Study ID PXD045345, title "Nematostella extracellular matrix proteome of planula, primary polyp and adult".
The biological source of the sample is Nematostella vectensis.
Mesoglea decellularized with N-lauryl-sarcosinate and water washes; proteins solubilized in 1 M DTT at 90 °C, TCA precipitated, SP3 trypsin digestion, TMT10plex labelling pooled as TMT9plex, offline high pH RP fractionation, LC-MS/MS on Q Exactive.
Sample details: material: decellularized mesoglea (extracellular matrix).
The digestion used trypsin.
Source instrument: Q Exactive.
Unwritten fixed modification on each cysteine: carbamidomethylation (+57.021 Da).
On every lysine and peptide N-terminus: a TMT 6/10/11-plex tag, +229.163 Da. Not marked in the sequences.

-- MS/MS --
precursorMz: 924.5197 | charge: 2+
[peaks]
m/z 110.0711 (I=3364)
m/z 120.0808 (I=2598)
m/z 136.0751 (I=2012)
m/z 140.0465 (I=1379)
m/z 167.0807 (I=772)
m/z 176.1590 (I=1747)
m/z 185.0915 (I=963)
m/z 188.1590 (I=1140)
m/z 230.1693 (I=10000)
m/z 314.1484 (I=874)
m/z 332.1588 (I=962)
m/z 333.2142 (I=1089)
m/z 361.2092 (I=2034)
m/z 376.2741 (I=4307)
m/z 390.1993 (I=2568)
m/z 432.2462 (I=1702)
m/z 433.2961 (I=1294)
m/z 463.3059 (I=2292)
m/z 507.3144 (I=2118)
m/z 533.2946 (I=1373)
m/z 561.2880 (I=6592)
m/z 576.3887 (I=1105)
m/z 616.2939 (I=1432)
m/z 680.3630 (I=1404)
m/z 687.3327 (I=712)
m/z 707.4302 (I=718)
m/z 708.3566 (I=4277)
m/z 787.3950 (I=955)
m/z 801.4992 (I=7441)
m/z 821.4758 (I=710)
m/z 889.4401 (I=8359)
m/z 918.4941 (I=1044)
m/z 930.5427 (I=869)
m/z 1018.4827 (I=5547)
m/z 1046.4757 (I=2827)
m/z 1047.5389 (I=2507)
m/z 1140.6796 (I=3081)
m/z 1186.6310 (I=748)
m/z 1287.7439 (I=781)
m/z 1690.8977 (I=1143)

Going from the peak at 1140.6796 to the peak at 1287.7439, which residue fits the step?
The spacing of 147.0643 matches phenylalanine (F), whose residue mass is 147.0684.

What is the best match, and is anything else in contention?
MAEFPLEPQLSK (very strong)

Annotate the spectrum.
376.2741: y(1), 463.3059: y(2), 576.3887: y(3), 801.4992: y(5), 930.5427: y(6), 1140.6796: y(8), 1287.7439: y(9), 361.2092: b(1), 432.2462: b(2), 561.2880: b(3), 708.3566: b(4), 918.4941: b(6), 1047.5389: b(7), 787.3950: b(5)-H2O, 333.2142: a(1), 533.2946: a(3), 680.3630: a(4), 120.0808: Imm-F, 230.1693: intact tag

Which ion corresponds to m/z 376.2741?
The peak at m/z 376.2741 comes from y(1), that is, the last residue (K), charge 1+.